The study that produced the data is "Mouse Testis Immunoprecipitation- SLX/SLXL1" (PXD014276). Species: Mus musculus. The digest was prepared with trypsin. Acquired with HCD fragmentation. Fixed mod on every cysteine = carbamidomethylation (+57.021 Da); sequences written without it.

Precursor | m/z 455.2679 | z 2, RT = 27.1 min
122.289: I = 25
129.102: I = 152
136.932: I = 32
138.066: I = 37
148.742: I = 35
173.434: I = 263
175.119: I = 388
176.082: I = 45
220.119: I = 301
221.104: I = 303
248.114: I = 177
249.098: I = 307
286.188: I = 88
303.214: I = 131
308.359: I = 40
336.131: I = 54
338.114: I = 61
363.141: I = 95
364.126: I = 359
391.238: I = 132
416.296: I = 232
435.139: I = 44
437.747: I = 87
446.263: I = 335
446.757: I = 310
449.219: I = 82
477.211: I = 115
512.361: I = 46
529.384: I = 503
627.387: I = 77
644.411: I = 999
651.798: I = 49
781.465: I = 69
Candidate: QHDLLKR (99%)
Formula: C39H68N14O11; Theoretical neutral mass: 908.5192 Da; Intensity explained: 73%; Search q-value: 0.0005; From protein: Pericentriolar material 1 protein (Pcm1, Q9R0L6)
Peak assignments: {"y1": 175.119, "b2-H2O": 248.114, "b2-NH3": 249.098, "y2-NH3": 286.188, "y2": 303.214, "b3-H2O": 363.141, "b3-NH3": 364.126, "y6^2": 391.238, "y3": 416.296, "precursor-H2O^2": 446.263, "precursor-NH3^2": 446.757, "b4-NH3": 477.211, "y4-NH3": 512.361, "y4": 529.384, "y5-NH3": 627.387, "y5": 644.411, "y6": 781.465}